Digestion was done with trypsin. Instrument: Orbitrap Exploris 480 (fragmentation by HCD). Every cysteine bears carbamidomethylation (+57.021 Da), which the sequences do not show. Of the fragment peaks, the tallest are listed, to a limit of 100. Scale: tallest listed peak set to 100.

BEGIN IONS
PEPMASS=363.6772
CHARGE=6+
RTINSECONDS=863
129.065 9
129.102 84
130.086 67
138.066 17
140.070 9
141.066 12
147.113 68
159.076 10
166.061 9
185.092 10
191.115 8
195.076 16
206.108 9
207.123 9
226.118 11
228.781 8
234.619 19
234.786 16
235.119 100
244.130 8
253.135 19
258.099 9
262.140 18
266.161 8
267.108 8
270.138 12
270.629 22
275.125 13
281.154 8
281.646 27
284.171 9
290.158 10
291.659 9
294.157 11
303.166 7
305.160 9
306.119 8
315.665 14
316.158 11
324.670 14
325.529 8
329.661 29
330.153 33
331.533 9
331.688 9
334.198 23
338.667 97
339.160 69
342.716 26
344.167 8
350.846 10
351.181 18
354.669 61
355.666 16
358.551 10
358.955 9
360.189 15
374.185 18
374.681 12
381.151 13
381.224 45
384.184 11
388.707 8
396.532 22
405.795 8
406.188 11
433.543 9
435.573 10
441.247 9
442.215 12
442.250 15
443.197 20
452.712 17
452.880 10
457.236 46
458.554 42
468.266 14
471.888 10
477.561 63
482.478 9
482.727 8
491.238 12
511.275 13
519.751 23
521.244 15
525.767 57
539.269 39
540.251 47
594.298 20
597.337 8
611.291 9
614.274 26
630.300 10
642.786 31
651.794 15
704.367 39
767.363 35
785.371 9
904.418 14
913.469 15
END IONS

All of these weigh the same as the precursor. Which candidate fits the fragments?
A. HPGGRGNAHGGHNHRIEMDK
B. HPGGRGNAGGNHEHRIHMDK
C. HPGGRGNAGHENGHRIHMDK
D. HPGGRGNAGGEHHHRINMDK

(D)
Matches (b and y ions) = 9 for A, 10 for B, 10 for C and 17 for D.

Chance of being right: 99%
Marked peaks:
* 129.102 = y(1)-H2O
* 130.086 = y(1)-NH3
* 147.113 = y(1)
* 207.123 = a(2)
* 235.119 = b(2)
* 244.130 = y(2)-H2O
* 253.135 = b(5)++
* 262.140 = y(2)
* 281.646 = b(6)++
* 305.160 = y(7)+++
* 329.661 = b(7)-H2O++
* 330.153 = b(7)-NH3++
* 338.667 = b(7)++
* 350.846 = y(8)+++
* 374.185 = b(8)++
* 381.151 = int GGEH
* 388.707 = y(6)++
* 396.532 = y(9)+++
* 457.236 = y(7)++
* 458.554 = y(11)+++
* 477.561 = y(12)+++
* 525.767 = y(8)++
* 539.269 = int PGGRGN
* 594.298 = y(9)++
* 913.469 = y(7)